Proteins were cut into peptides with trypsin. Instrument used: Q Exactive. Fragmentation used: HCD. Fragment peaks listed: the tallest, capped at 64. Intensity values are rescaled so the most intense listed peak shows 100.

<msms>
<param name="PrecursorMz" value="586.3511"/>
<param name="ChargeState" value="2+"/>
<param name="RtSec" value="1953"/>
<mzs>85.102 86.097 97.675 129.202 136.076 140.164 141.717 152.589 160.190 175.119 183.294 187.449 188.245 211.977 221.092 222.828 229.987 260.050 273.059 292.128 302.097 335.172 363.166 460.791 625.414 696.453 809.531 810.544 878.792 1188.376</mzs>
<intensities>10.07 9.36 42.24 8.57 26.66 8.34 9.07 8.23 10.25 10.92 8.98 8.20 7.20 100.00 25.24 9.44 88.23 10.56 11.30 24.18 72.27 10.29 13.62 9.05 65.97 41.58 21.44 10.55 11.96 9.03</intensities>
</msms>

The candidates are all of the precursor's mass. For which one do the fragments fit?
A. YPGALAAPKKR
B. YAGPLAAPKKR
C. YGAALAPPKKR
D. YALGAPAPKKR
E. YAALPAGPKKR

YGAALAPPKKR, option C. Matching the b and y ions to the spectrum gives 1 for A, 2 for B, 7 for C, 2 for D and 1 for E.

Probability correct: 99%
Interpreted peaks: y1 (175.119), y5 (625.414), y6 (696.453), y7 (809.531), b2 (221.092), b3 (292.128), b4 (363.166), a4 (335.172), imm(L/I) (86.097), imm(Y) (136.076)